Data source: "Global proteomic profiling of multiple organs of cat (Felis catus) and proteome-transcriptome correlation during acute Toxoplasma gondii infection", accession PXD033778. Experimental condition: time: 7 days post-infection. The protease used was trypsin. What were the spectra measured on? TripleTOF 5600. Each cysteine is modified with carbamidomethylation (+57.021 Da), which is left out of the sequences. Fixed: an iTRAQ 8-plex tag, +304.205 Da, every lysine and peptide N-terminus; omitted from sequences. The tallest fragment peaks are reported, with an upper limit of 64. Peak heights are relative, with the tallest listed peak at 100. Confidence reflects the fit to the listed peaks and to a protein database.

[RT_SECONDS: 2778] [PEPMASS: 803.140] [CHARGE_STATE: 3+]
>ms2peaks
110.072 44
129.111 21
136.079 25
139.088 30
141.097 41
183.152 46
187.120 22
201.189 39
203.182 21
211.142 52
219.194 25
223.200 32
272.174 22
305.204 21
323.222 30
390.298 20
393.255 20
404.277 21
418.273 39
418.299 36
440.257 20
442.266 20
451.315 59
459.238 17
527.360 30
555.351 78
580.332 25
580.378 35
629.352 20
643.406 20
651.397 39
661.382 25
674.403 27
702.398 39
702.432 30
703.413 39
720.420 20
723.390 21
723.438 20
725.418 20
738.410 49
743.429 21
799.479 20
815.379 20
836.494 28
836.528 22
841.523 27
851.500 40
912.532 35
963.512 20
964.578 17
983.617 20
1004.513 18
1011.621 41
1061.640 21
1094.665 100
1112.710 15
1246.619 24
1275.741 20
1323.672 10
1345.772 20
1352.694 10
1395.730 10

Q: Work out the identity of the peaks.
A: [(1094.665, "b7-H2O"), (555.351, "b2"), (451.315, "y1"), (110.072, "Imm-H"), (1011.621, "b6"), (851.500, "y5"), (651.397, "y3"), (418.299, "b1"), (527.360, "a2"), (702.432, "b3"), (1061.640, "y7"), (390.298, "a1"), (720.420, "y4-H2O"), (799.479, "b4"), (1275.741, "b8")]

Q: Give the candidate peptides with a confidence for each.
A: IHFPLVTYAPIISAEK
Assignment confidence: high

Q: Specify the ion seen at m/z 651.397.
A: That's y3 at m/z 651.397, in other words the last 3 residues (AEK), charge 1+.

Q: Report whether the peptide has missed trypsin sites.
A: No missed cleavages.

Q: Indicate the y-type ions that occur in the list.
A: y1, y3, y5 and y7.